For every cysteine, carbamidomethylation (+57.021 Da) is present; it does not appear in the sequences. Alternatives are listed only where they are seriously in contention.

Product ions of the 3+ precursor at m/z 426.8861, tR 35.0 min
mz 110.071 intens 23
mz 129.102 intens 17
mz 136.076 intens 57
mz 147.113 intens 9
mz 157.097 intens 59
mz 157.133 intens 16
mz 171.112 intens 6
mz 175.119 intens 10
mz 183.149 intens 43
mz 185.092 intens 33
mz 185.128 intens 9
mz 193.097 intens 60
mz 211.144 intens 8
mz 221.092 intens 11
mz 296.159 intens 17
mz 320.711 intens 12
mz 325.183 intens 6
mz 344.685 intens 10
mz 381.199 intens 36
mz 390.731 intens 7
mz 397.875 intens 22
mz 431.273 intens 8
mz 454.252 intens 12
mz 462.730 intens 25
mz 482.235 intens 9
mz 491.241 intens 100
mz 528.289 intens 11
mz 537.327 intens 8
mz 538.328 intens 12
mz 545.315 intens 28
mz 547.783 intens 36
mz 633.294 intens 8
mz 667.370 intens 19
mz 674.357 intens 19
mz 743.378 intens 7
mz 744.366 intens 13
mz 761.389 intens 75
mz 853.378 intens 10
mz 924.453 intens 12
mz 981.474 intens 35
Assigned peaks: 129.102 -> y1-H2O, 136.076 -> immonium Y, 147.113 -> y1, 157.097 -> a2, 171.112 -> internal IG, 183.149 -> internal PI-CO, 185.092 -> b2, 193.097 -> internal GY-CO, 211.144 -> internal PI, 221.092 -> internal GY, 381.199 -> y6++, 397.875 -> y10+++, 431.273 -> y3, 462.730 -> y7++, 482.235 -> y8-H2O++, 491.241 -> y8++, 528.289 -> y4-NH3, 545.315 -> y4, 547.783 -> y9++, 674.357 -> y5, 743.378 -> y6-H2O, 744.366 -> y6-NH3, 761.389 -> y6, 924.453 -> y7, 981.474 -> y8
Best candidate: SPIGYSENQRK (99%)
Mods: none; Intensity explained: 81%; Backbone bonds with an ion: 9 of 10; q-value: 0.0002; Order taken from the database: Q9-R10

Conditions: Protease used: trypsin. Instrument and fragmentation method: Orbitrap Exploris 480, HCD.